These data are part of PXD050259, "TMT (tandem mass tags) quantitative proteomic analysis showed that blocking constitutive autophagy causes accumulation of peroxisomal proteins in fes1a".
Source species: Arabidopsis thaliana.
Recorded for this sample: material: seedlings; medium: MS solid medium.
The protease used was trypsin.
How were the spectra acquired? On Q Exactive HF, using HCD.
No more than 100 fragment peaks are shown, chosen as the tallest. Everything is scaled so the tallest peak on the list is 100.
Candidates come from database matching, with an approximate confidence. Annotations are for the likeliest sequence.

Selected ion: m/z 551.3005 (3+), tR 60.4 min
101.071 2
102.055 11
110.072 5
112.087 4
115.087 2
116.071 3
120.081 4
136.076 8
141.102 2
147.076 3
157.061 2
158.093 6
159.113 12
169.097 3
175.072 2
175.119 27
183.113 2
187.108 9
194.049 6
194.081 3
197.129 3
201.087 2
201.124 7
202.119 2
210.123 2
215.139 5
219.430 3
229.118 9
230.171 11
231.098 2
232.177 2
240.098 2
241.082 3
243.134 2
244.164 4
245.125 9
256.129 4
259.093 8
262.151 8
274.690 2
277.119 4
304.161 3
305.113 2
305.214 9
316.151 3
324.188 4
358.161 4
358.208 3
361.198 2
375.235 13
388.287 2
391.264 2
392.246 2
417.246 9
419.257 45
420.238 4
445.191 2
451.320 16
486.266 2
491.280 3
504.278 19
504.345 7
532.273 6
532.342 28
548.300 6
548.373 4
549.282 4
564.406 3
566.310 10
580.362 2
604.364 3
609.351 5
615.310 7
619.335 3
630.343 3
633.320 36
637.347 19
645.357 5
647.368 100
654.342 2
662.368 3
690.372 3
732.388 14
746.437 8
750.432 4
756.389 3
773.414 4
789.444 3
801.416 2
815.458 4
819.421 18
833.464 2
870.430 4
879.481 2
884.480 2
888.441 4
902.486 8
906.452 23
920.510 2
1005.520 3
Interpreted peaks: Imm-E (102.055); Imm-R-NH3 (112.087); int(SS-CO) (147.076); int(SS-H2O) (157.061); y1-NH3 (158.093); int(VS-CO) (159.113); int(VS-H2O) (169.097); int(SS) (175.072); y1 (175.119); int(IS-H2O) (183.113); int(VS) (187.108); int(IS) (201.124); int(EI-CO) (215.139); int(LD) (229.118); int(EE-CO) (231.098); int(EE-H2O) (241.082); int(EI) (243.134); y2-NH3 (245.125); int(EE) (259.093); y2 (262.151); cleaved tag (305.214); int(SVE) (316.151); int(VEE) (358.161); y3-NH3 (358.208); y3 (375.235); a1 (391.264); b1 (419.257); int(SVEE) (445.191); y4-H2O (486.266); y4 (504.278); a2 (504.345); b2 (532.342); y5-H2O (615.310); b3-NH3 (630.343); y5 (633.320); b3 (647.368); y6 (732.388); b4 (746.437); y7-H2O (801.416); b5-H2O (815.458); y7 (819.421); b5 (833.464); y8-H2O (888.441); b6-H2O (902.486); y8 (906.452); y9 (1005.520)
Top candidate: [+304.2071]-NLDVSSVEEISR (almost certain)
Modifications: a TMTpro tag on the N-terminus; Molecular formula: C63[13C]7H119N17[15N]2O26; Calculated monoisotopic mass: 1650.8749 Da; Precursor error: +2.9 ppm; Backbone bonds with an ion: 11 of 11; Precursor neutral mass: 1650.880 Da; Order not shown by the fragments: none